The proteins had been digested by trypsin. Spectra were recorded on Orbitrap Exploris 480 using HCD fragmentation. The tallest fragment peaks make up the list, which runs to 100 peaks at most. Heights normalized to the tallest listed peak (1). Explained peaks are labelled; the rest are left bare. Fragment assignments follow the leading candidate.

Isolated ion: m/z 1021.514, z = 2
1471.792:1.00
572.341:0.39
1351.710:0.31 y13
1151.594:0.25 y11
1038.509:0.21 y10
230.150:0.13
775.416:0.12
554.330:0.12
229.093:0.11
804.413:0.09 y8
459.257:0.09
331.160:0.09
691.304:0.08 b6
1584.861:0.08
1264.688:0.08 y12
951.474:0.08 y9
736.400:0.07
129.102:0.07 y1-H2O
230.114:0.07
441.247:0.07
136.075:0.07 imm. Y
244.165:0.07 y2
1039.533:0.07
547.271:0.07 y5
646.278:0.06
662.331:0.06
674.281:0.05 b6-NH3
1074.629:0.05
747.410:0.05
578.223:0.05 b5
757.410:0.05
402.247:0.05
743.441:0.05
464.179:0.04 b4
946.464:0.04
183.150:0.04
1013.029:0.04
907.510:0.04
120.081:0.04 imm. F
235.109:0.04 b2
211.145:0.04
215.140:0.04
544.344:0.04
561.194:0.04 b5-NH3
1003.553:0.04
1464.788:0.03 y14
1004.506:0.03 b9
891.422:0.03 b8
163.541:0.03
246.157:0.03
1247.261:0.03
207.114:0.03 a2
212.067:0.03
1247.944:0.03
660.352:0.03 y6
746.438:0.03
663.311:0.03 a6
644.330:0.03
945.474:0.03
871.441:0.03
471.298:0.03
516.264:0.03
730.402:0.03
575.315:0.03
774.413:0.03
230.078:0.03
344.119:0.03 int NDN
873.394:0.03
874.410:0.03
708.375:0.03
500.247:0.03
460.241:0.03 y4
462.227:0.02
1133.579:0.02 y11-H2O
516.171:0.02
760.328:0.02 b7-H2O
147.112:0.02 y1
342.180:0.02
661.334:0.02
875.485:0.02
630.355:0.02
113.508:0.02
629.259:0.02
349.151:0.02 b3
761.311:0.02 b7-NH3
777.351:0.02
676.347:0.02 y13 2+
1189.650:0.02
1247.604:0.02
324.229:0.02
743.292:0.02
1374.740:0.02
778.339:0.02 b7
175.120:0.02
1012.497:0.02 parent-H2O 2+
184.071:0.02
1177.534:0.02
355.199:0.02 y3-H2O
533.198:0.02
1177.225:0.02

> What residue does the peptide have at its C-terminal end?
K = lysine.

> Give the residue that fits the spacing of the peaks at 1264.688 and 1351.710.
The observed gap, 87.022, agrees with the residue mass of serine (S), 87.032.

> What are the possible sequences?
YANDNISILSFGSISSEPK
Estimated probability: 0.99
Probable second peptide in the scan: TQTKIPGQDAFIILDNIR/2 at m/z 1022.07, with 175.120: y1, 230.114: b2, 331.160: b3, 402.247: y3, 459.257: b4, 572.341: b5, 630.355: y5, 743.441: y6, 1074.629: y9, 1189.650: y10, 1374.740: y12, 1471.792: y13